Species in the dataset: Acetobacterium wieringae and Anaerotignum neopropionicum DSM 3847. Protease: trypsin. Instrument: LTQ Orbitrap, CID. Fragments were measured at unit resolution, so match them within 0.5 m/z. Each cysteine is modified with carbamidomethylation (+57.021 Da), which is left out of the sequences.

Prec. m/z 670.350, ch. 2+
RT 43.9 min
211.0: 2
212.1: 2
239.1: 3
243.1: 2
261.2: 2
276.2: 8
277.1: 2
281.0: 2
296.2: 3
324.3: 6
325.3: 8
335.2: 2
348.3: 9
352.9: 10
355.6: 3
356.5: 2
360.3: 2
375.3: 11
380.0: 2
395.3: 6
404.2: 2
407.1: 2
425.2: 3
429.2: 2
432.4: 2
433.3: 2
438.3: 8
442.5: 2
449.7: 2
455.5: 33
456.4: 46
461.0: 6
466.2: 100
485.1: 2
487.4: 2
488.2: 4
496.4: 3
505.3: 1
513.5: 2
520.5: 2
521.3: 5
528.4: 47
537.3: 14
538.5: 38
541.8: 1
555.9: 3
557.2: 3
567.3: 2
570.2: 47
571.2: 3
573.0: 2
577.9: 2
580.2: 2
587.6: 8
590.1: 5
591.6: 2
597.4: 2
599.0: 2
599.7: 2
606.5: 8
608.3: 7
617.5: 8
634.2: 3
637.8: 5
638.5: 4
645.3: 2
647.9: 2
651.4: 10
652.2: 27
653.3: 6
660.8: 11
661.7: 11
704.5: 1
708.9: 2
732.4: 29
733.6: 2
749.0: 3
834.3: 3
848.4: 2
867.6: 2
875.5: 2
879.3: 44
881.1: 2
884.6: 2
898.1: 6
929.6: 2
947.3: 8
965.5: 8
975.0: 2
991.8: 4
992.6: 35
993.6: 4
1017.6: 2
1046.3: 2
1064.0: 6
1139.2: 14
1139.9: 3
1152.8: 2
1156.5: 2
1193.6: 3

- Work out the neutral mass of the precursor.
  Multiplying (m/z − 1.00728) by 2 gives a neutral mass of 1338.685 Da.

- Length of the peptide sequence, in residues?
  It has 11 residues.

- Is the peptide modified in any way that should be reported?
  Yes, this peptide carries oxidation on M3.

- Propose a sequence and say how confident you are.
  - SLM[+15.9949]LFDEIVEK, 0.99

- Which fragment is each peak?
  276.2 y2
348.3 b3
375.3 y3
433.3 a4
570.2 y9^2+
608.3 b5
617.5 y5
732.4 y6
733.6 y6 M+1
834.3 b7-18
879.3 y7
965.5 b8
992.6 y8
993.6 y8 M+1
1193.6 b10

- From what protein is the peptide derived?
  Ribbon-helix-helix protein CopG domain-containing protein (FXB42_09065, A0A5D0WPK2, Acetobacterium wieringae), residues 7 to 17; the same sequence is also encoded elsewhere (other genes: 1).

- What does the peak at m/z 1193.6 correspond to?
  m/z 1193.6 is assigned as b10, that is, the first 10 residues (SLMLFDEIVE), charge 1+.

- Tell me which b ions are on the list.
  b3, b5, b8 and b10.

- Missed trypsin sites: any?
  Zero missed sites.